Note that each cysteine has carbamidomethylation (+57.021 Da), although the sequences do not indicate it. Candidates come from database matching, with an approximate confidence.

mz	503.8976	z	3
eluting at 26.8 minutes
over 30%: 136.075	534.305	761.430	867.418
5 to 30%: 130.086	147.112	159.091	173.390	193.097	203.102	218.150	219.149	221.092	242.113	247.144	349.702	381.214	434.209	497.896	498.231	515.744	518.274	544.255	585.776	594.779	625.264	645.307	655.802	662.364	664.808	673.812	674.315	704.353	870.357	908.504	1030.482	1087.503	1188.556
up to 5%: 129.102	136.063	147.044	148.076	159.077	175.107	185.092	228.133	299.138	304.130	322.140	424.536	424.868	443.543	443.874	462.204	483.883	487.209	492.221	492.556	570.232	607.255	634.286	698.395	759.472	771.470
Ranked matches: {"YGTTGYYWHYAK": "firm"}
Mods: none
Error: -1.0 ppm
Matched intensity: 69%
Backbone bonds with an ion: 11 of 11
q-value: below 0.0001
Neutral mass: 1508.671 Da
Cleavage: one end was not made by the enzyme
Annotated peaks: 147.112 [y1], 218.150 [y2], 381.214 [y3], 518.274 [y4], 704.353 [y5], 867.418 [y6], 434.209 [y6^2+], 1030.482 [y7], 515.744 [y7^2+], 1087.503 [y8], 544.255 [y8^2+], 1188.556 [y9], 594.779 [y9^2+], 645.307 [y10^2+], 673.812 [y11^2+], 221.092 [b2], 322.140 [b3], 129.102 [y1-18], 130.086 [y1-17], 585.776 [y9-18^2+], 664.808 [y11-18^2+], 304.130 [b3-18], 462.204 [b5-18], 625.264 [b6-18], 193.097 [a2], 497.896 [p-18^3+], 159.077 [int GT], 175.107 [int TT-28], 185.092 [int TT-18], 203.102 [int TT], 487.209 [int YWH], 136.075 [imm. Y], 159.091 [imm. W], 498.231 [p-18^3+ isotope], 674.315 [y11^2+ isotope]

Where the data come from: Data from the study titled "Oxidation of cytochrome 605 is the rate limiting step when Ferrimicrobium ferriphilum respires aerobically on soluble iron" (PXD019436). Organism of origin: Ferrimicrobium acidiphilum DSM 19497. Sample conditions: run type: fraction series; strain: DSM 19497; material: cells; fraction: basic reverse phase fraction 11. For digestion, trypsin was used. The peptide ions were fragmented by HCD; the mass spectrometer was Orbitrap Fusion.